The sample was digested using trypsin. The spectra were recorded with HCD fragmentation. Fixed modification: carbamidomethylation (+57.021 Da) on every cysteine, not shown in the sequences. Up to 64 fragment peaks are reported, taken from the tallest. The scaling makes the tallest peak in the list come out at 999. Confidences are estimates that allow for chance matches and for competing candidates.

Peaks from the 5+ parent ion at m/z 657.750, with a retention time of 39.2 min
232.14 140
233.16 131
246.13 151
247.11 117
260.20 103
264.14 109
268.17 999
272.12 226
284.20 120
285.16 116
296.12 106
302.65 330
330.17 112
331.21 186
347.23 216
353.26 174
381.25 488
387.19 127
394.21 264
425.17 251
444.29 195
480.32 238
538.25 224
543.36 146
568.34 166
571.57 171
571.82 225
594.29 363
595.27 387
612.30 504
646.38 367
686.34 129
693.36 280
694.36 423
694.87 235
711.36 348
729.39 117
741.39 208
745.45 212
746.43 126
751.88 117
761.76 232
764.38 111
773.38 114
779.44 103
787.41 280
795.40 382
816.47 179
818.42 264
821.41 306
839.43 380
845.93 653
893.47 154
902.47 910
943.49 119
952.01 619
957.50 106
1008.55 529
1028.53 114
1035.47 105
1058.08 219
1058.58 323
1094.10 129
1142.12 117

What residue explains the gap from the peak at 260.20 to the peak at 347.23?
The peaks are 87.03 apart, matching serine (S) with residue mass 87.03.

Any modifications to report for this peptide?
No reportable modification.

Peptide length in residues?
30 residues long.

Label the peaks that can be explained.
y2 260.20
y3 347.23
y14^2+ 795.40
y15^2+ 845.93
y16^2+ 902.47
y17^2+ 952.01
y18^2+ 1008.55
y19^2+ 1058.08
y20^3+ 729.39
y21^2+ 1142.12
y21^3+ 761.76
b6 612.30
b7 711.36
b8 839.43
y16-H2O^2+ 893.47
y17-NH3^2+ 943.49
b3-NH3 296.12
b4-NH3 425.17
b5-NH3 538.25
b6-H2O 594.29
b6-NH3 595.27
b7-H2O 693.36
b8-H2O 821.41
a3 285.16
int(PAV) 268.17
int(AVL) 284.20
int(SEL) 330.17
int(PAVL) 381.25
int(PAVLV) 480.32
y19^2+ M+1 1058.58

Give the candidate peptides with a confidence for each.
QPSELGVQYPAVLVLTSDHDDRVAPLHSLK, 99%